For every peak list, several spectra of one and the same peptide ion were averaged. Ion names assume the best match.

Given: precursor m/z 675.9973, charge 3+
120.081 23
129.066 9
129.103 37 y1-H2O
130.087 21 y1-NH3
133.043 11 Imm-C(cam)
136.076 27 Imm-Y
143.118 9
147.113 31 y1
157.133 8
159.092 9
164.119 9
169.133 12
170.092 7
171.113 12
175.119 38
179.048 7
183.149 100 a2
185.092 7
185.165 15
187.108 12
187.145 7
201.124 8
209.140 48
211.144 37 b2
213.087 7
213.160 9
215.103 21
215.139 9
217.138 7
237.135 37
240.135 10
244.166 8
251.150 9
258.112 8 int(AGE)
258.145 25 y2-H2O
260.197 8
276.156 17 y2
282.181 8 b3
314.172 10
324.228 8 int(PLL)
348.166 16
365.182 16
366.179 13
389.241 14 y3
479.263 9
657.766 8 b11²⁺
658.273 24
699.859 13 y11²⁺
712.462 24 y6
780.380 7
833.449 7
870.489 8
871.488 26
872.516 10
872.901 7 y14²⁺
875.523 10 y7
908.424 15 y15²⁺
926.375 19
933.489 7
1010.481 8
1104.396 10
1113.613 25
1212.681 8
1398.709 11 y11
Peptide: PIAGEC[Carbamidomethyl]PEC[Carbamidomethyl]HYPLLIEK
Estimated probability: 99%
Mods: carbamidomethylation on C6 and carbamidomethylation on C9 | Bond coverage: 8 of 16 | Protein: Uncharacterized protein YrdD (yrdD, P45771) | Taxon: Escherichia coli | Order not shown by the fragments: P1-I2, G4-C6, P7-H10, P12-L14

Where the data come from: The origin of the sample is Escherichia coli. Frag. method: HCD.